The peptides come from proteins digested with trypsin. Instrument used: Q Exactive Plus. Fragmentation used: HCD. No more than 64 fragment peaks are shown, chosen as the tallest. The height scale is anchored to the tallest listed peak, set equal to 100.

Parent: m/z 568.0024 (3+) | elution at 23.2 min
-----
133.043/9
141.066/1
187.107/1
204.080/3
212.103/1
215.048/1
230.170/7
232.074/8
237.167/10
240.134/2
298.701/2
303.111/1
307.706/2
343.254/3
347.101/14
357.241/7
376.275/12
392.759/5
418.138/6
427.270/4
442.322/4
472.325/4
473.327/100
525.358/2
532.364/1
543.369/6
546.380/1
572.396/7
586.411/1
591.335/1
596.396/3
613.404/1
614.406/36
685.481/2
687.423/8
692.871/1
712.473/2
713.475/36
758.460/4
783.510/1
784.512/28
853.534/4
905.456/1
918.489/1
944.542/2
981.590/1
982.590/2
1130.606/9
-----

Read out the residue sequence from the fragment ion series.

Precursor (3+) at m/z 568.0024: neutral mass 1700.985 Da.

Beginning at water plus a proton (19.018), read the y ions from the C-terminus:
y1 376.275: +357.257 = K(+229.16)
y2 473.327: +97.052 = P
y3 572.396: +99.069 = V
y4 687.423: +115.027 = D
y5 758.460: +71.037 = A
y6 918.489: +160.029 = C(+57.02)
Difference between MH+ and the last y ion: 783.50 = a gap, left open

Stepping through the b ions from the N-terminus, beginning from a proton (1.007):
b1 343.254: +342.247 = L/I with the terminal +229.16
b2 442.322: +99.068 = V
b3 543.369: +101.047 = T
b4 614.406: +71.037 = A
b5 713.475: +99.069 = V
b6 784.512: +71.037 = A
b7 944.542: +160.030 = C(+57.02)
b? 1130.606: +186.064 = a gap that could be W, or A + D, or E + G
How far from the last b ion to MH+ minus water? 553.38 = a gap, left open

[+229.1629]-LVTAVAC[+57.0215]ADVPK[+229.1629] matches; calculated mass 1700.990 Da. The masses do not tell L from I, so that choice is not read from the ladders.

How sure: very high, 99%
Peaks accounted for: y1 = 376.275 | y2 = 473.327 | y2++ = 237.167 | y3 = 572.396 | y4 = 687.423 | y5 = 758.460 | y6 = 918.489 | b1 = 343.254 | b2 = 442.322 | b3 = 543.369 | b4 = 614.406 | b5 = 713.475 | b6 = 784.512 | b7 = 944.542 | b9 = 1130.606 | b3-H2O = 525.358 | b4-H2O = 596.396 | a4 = 586.411 | a5 = 685.481 | int. AC[+57.0215]-CO = 204.080 | int. AC[+57.0215] = 232.074 | int. AC[+57.0215]A = 303.111 | int. C[+57.0215]AD = 347.101 | int. AC[+57.0215]AD = 418.138 | imm C(cam) = 133.043 | tag ion = 230.170